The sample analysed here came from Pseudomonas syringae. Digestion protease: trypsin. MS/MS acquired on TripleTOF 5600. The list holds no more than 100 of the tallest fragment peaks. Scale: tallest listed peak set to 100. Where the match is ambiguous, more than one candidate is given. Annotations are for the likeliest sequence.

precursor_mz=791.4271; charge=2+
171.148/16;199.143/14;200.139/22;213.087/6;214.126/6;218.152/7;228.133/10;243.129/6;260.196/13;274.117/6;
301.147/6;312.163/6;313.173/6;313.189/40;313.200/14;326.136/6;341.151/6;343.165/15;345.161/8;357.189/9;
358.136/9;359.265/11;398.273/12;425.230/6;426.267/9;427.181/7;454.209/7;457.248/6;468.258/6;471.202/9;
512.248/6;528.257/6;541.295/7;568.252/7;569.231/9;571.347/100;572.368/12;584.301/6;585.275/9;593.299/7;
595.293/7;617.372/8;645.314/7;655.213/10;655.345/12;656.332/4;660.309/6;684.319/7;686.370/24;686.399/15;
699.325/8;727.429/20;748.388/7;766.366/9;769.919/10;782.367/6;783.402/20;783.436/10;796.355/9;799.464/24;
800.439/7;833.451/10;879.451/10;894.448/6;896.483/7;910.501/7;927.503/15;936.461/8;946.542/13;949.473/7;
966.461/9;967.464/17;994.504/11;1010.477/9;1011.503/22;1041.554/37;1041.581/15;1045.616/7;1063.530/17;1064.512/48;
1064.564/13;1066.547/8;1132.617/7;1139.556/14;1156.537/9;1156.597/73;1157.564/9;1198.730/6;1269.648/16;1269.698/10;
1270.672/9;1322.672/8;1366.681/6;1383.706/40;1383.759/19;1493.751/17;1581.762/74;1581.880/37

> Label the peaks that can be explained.
260.20: y2, 359.27: y3, 571.35: y5, 686.37: y6, 799.46: y7, 927.50: y8, 1041.55: y9, 1156.60: y10, 1269.65: y11, 1383.71: y12, 199.14: b2, 313.19: b3, 426.27: b4, 541.30: b5, 655.35: b6, 783.40: b7, 896.48: b8, 1011.50: b9, 1322.67: b12, 910.50: y8-NH3, 1139.56: y10-NH3, 1366.68: y12-NH3, 766.37: b7-NH3, 879.45: b8-NH3, 994.50: b9-NH3, 171.15: a2, 398.27: a4, 200.14: internal NI-CO, 213.09: internal DP, 228.13: internal NI, 358.14: internal DNQ, 427.18: internal DPDV

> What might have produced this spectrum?
VVNIDNQLDPDVLK (very strong)

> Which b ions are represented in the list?
b2, b3, b4, b5, b6, b7, b8, b9 and b12.

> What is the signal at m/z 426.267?
The m/z 426.267 peak is b4, meaning the first 4 residues (VVNI), charge 1+.